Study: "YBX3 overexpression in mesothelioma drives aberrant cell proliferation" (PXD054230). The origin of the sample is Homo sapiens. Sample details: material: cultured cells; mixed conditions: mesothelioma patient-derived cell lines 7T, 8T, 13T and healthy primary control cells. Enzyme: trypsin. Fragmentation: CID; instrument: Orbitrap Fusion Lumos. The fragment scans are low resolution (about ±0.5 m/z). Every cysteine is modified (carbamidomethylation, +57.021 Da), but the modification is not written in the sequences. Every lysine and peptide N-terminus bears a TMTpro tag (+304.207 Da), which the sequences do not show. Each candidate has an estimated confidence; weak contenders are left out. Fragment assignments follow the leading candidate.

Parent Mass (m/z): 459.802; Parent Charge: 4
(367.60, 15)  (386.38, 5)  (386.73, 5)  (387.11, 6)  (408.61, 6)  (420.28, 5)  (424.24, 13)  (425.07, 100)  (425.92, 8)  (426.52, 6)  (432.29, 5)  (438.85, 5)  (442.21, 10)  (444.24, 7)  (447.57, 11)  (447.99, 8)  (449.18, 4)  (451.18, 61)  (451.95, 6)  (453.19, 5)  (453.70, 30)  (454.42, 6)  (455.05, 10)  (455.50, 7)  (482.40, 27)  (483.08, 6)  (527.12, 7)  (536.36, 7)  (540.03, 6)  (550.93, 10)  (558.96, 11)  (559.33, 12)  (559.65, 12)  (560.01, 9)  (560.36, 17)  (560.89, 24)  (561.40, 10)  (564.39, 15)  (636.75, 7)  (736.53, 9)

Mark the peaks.
367.60 y_7+++ or b_4+++ | 425.07 b_6+++ | 451.18 y_1 | 482.40 b_3++ | 564.39 y_2 | 736.53 y_4

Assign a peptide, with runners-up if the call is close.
{"KLLHGDIK": 0.98}

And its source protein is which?
Lymphokine-activated killer T-cell-originated protein kinase (PBK, Q96KB5), residues 162 to 169.

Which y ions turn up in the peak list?
y1, y2 and y4.

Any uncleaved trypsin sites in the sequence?
1 altogether: after K1.

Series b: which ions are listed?
b3 and b6.